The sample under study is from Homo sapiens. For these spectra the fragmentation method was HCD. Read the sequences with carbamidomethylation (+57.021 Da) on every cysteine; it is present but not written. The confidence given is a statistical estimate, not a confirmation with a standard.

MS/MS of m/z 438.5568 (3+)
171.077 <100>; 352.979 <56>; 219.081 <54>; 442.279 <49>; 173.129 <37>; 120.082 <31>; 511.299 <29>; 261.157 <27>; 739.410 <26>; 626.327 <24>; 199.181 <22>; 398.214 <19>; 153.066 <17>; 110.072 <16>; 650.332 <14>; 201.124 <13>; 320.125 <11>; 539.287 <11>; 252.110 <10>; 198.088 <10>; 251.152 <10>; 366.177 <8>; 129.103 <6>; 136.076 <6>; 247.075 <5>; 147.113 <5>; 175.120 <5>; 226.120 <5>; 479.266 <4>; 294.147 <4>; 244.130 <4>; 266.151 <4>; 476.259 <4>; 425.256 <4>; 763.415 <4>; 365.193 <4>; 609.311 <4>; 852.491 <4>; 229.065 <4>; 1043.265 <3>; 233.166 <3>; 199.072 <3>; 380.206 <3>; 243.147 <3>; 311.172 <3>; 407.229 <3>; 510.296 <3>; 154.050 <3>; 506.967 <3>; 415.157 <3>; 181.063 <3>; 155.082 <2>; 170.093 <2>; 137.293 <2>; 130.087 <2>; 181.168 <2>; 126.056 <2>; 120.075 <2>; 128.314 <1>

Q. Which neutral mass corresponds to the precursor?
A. (m/z − 1.00728) × 3 = 1312.649 Da.

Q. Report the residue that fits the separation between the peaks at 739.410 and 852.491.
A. Taking the difference yields 113.081, in agreement with leucine or isoleucine (L/I), residue mass 113.084.

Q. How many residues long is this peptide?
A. Residue count: 11.

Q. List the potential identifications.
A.
* DMQSILDLHNK | 99%

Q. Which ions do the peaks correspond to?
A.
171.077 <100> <unassigned>; 352.979 <56> <unassigned>; 219.081 <54> <a2>; 442.279 <49> <unassigned>; 173.129 <37> <unassigned>; 120.082 <31> <unassigned>; 511.299 <29> <y4>; 261.157 <27> <y2>; 739.410 <26> <y6>; 626.327 <24> <y5>; 199.181 <22> <unassigned>; 398.214 <19> <y3>; 153.066 <17> <unassigned>; 110.072 <16> <immonium H>; 650.332 <14> <unassigned>; 201.124 <13> <unassigned>; 320.125 <11> <unassigned>; 539.287 <11> <unassigned>; 252.110 <10> <unassigned>; 198.088 <10> <unassigned>; 251.152 <10> <unassigned>; 366.177 <8> <internal-DLH>; 129.103 <6> <y1-H2O>; 136.076 <6> <unassigned>; 247.075 <5> <b2>; 147.113 <5> <y1>; 175.120 <5> <unassigned>; 226.120 <5> <unassigned>; 479.266 <4> <unassigned>; 294.147 <4> <unassigned>; 244.130 <4> <y2-NH3>; 266.151 <4> <unassigned>; 476.259 <4> <unassigned>; 425.256 <4> <unassigned>; 763.415 <4> <unassigned>; 365.193 <4> <internal-LHN>; 609.311 <4> <unassigned>; 852.491 <4> <y7>; 229.065 <4> <b2-H2O>; 1043.265 <3> <unassigned>; 233.166 <3> <unassigned>; 199.072 <3> <unassigned>; 380.206 <3> <y3-H2O>; 243.147 <3> <y2-H2O>; 311.172 <3> <unassigned>; 407.229 <3> <unassigned>; 510.296 <3> <unassigned>; 154.050 <3> <unassigned>; 506.967 <3> <unassigned>; 415.157 <3> <unassigned>; 181.063 <3> <unassigned>; 155.082 <2> <unassigned>; 170.093 <2> <unassigned>; 137.293 <2> <unassigned>; 130.087 <2> <y1-NH3>; 181.168 <2> <unassigned>; 126.056 <2> <unassigned>; 120.075 <2> <unassigned>; 128.314 <1> <unassigned>

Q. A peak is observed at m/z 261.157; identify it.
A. m/z 261.157, ion y2, the last 2 residues (NK), charge 1+.

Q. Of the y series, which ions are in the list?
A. y1, y2, y3, y4, y5, y6 and y7.